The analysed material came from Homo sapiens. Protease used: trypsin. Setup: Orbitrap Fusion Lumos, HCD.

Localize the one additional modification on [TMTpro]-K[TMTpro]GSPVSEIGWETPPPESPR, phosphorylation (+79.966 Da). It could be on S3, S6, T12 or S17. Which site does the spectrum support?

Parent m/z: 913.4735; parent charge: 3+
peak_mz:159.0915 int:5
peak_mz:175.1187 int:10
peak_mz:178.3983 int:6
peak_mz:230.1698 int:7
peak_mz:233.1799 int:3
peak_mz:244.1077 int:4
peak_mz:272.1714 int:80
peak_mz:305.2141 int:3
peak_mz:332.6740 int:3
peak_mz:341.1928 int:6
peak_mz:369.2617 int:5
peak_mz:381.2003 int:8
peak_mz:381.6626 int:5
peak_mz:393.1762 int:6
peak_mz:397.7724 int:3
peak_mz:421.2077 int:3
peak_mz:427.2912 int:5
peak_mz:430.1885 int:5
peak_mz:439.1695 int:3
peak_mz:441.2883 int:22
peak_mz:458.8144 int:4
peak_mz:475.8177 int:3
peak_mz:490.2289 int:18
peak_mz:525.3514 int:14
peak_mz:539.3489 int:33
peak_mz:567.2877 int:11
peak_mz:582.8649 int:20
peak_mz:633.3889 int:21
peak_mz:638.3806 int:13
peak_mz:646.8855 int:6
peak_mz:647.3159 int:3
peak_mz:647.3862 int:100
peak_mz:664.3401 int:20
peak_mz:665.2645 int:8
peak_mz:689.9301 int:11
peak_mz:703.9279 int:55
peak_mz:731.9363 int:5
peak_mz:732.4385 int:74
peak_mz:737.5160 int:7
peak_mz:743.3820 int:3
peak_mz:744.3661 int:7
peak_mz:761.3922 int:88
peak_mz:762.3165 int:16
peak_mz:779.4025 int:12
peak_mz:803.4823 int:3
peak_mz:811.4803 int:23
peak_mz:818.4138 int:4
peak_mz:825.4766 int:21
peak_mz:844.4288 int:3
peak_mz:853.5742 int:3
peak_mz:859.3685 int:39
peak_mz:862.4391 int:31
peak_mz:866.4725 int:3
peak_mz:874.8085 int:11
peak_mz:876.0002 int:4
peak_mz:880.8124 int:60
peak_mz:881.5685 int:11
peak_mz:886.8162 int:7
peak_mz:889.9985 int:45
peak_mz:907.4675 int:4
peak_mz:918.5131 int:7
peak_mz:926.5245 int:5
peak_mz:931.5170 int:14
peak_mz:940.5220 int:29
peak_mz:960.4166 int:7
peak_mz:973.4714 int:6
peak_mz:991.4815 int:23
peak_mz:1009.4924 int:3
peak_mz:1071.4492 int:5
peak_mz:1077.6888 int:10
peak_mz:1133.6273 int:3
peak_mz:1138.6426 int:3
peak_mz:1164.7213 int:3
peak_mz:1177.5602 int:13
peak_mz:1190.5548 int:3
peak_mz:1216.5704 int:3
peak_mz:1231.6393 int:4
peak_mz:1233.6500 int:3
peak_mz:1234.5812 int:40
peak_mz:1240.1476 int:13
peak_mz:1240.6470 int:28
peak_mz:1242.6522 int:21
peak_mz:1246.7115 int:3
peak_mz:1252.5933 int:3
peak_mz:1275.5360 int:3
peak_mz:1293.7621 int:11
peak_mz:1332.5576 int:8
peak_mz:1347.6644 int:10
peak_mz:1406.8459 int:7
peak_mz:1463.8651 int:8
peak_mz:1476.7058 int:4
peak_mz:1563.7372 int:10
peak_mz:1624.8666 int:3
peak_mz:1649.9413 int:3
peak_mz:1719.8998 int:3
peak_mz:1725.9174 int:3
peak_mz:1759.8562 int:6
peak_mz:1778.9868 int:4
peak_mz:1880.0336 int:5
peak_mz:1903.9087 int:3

The ion evidence from y6 at 762.3165, y7 at 859.3685 and b12++ at 940.5220 matches a modified S17 and not a modification on T12. On the basis of b7++ at 647.3862, b8++ at 703.9279 and b9++ at 732.4385, the site that fits is S17, not S6. Ion evidence (b7++ at 647.3862, b8++ at 703.9279 and b9++ at 732.4385) fits S17, not S3. The peptide is [TMTpro]-K[TMTpro]GSPVSEIGWETPPPES[Phospho]PR; the site is S17.

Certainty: 99%
Peak assignments:
159.0915	imm(W)
175.1187	y1
244.1077	int(GW)
272.1714	y2
305.2141	cleaved tag
332.6740	y6-H3PO4++
341.1928	y3-H3PO4
369.2617	b1++
381.2003	y7-H3PO4++
381.6626	y6++
397.7724	b2++
421.2077	int(PPPE)
430.1885	y7++
439.1695	y3
441.2883	b3++
539.3489	b5++
567.2877	y5-H3PO4
582.8649	b6++
638.3806	b7-H2O++
647.3862	b7++
664.3401	y6-H3PO4
665.2645	y5
703.9279	b8++
732.4385	b9++
737.5160	b1
761.3922	y7-H3PO4
762.3165	y6
825.4766	b10++
853.5742	a3
859.3685	y7
862.4391	y8-H3PO4
880.8124	parent-H3PO4+++
881.5685	b3
889.9985	b11++
907.4675	parent-H2O+++
931.5170	b12-H2O++
940.5220	b12++
960.4166	y8
991.4815	y9-H3PO4
1071.4492	y9-H2O
1077.6888	b5
1164.7213	b6
1177.5602	y10-H3PO4
1233.6500	b18-H3PO4++
1234.5812	y11-H3PO4
1275.5360	y10
1293.7621	b7
1332.5576	y11
1347.6644	y12-H3PO4
1406.8459	b8
1463.8651	b9
1476.7058	y13-H3PO4
1563.7372	y14-H3PO4
1649.9413	b10
1759.8562	y16-H3PO4
1778.9868	b11
1880.0336	b12
1903.9087	y18-H3PO4